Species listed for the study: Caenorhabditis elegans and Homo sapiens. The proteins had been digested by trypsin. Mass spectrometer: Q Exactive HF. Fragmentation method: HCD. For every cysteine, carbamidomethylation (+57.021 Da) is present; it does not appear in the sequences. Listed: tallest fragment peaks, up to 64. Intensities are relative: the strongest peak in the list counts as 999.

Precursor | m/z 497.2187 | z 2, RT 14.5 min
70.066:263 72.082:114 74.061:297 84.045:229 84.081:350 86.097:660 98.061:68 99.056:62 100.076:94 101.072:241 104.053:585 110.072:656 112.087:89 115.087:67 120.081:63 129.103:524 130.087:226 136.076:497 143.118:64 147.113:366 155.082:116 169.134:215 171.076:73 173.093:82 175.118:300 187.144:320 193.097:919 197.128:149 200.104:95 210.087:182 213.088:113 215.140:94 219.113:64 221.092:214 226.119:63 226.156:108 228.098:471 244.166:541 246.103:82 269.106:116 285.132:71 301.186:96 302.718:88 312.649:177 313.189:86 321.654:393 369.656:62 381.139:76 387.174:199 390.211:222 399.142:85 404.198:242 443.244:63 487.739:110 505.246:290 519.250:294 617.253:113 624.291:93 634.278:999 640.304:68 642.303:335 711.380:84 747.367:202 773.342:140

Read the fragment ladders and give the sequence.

The precursor at m/z 497.2187, charge 2+, has a neutral mass of 992.423 Da.

y fragments, read from the C-terminus, starting with one water and one proton (19.018):
y1 147.113: +128.095 = K
y2 244.166: +97.053 = P
y3 404.198: +160.032 = C(+57.02)
y4 505.246: +101.048 = T
y5 642.303: +137.057 = H
y6 773.342: +131.039 = M
Final y -> MH+: 220.09 = perhaps G + Y (order unknown)

Together the steps give [220.09]MHTCPK, with each open stretch written as its mass.

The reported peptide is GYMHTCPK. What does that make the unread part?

- GY: calculated 220.085, observed 220.09
The whole peptide comes to 992.421 Da, against 992.423 measured.

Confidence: confident, 99%
Fragment assignments:
147.113 → y1
244.166 → y2
404.198 → y3
505.246 → y4
642.303 → y5
321.654 → y5 2+
773.342 → y6
387.174 → y6 2+
221.092 → b2
129.103 → y1-H2O
130.087 → y1-NH3
226.156 → y2-H2O
624.291 → y5-H2O
312.649 → y5-H2O 2+
193.097 → a2
269.106 → int MH
399.142 → int HTC
70.066 → immonium P
74.061 → immonium T
84.081 → immonium K-NH3
104.053 → immonium M
110.072 → immonium H
136.076 → immonium Y
Probable co-eluting peptide: GSTIDESQR (2+), giving y1 175.118, y3 390.211, y4 519.250, y5 634.278, y6 747.367